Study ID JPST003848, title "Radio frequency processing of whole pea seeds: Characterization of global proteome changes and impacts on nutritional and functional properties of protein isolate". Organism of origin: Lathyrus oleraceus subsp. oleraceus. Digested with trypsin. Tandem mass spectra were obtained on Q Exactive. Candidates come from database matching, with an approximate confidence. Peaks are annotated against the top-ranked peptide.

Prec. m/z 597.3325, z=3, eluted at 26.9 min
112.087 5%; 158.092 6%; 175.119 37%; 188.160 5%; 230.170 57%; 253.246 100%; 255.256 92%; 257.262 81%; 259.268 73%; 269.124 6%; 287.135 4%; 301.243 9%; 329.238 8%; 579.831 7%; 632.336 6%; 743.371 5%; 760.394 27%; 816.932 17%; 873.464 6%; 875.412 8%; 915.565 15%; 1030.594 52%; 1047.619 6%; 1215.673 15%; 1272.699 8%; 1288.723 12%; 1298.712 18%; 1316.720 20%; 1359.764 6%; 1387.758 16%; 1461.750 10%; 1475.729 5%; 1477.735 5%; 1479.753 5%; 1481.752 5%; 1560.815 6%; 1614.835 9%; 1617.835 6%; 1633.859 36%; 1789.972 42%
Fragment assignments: 112.087 (immonium R-17) | 158.092 (y1-17) | 175.119 (y1) | 230.170 (intact tag) | 287.135 (y2-17) | 301.243 (a1) | 329.238 (b1) | 579.831 (b6(2+)) | 632.336 (y6) | 743.371 (y7-17) | 760.394 (y7) | 915.565 (b4) | 1030.594 (b5) | 1215.673 (b7) | 1288.723 (a8) | 1298.712 (b8-18) | 1316.720 (b8) | 1359.764 (a9) | 1387.758 (b9) | 1461.750 (y11) | 1789.972 (parent)
Match: [TMT6plex]-VNK[TMT6plex]DDQGTAVER
Conf.: 99%
Modifications: a TMT 6/10/11-plex tag on the N-terminus and a TMT 6/10/11-plex tag on K3
Elemental formula: C69[13C]8H130N20[15N]2O26
Monoisotopic mass: 1788.9736 Da
Precursor error: +1.2 ppm
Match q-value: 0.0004
Measured neutral mass: 1788.976 Da
Residues the ladder does not order: N2-D4, V10-E11